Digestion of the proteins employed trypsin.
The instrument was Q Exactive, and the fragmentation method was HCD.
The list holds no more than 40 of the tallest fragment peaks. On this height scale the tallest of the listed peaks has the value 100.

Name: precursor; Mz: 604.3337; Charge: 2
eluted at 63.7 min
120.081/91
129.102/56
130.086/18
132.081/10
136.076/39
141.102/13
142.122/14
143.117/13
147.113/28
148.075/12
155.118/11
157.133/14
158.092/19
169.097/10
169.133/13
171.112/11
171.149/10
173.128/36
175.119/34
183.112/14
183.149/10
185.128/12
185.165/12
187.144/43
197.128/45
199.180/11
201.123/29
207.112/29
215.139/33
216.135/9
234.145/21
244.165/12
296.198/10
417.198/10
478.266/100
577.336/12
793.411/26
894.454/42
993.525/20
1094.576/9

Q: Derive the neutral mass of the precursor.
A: (m/z − 1.00728) × 2 = 1206.653 Da.

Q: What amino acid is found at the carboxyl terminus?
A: K, lysine.

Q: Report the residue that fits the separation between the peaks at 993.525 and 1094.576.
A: Gap: 101.051 | Match: threonine (T) | Residue mass: 101.048

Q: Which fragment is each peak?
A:
y1 +K	147.113
y2 +S	234.145
y4 +PF	478.266
y5 +V	577.336
y7 +SE	793.411
y8 +T	894.454
y9 +V	993.525
y10 +T	1094.576
b2 +IT	215.139
y1-H2O	129.102
y1-NH3	130.086
y2-H2O	216.135
b2-H2O	197.128
b3-H2O	296.198
a2	187.144
int(TV-CO)	173.128
int(TV-H2O)	183.112
int(TV)	201.123
int(VTSE)	417.198
immonium F	120.081

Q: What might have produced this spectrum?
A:
- ITVTSEVPFSK 99%